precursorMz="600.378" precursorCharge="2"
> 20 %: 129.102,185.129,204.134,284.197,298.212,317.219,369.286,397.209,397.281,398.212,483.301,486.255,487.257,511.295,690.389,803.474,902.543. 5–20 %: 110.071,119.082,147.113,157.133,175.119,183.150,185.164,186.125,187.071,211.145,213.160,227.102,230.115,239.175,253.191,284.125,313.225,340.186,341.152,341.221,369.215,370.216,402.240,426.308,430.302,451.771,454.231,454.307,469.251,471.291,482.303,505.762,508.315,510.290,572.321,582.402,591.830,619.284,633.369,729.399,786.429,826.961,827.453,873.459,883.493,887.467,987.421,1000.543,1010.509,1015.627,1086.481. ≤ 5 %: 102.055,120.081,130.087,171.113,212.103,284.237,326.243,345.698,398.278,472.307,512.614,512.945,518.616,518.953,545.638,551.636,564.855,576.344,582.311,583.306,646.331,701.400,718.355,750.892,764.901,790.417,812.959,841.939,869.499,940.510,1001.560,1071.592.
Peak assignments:
175.119 y1
576.344 y5
633.369 y6
690.389 y7
345.698 y7++
803.474 y8
402.240 y8++
902.543 y9
451.771 y9++
1015.627 y10
508.315 y10++
564.855 y11++
185.129 b2
298.212 b3
397.281 b4
157.133 a2
369.286 a4
326.243 int. LIV
Call: ALIVIGGSSVKR (secure, 99%)
Modifications: none; Elemental formula: C53H98N16O15; Calculated monoisotopic mass: 1198.7398 Da; Explained intensity: 35%; Bond coverage: 8 of 11; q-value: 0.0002; Protein: Iron-containing alcohol dehydrogenase (Amuc_1911, B2UNK9); Residues: 33-44; Measured neutral mass: 1198.741 Da

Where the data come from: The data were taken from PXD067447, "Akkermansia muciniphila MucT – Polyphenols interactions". Derived from Akkermansia muciniphila ATCC BAA-835. Recorded for this sample: strain: MucT (ATCC BAA-835); material: cells; medium: basal medium; treatment: vehicle control; time: 12 h. Enzyme used for proteolysis: trypsin. Data were collected with HCD fragmentation on Orbitrap Exploris 480.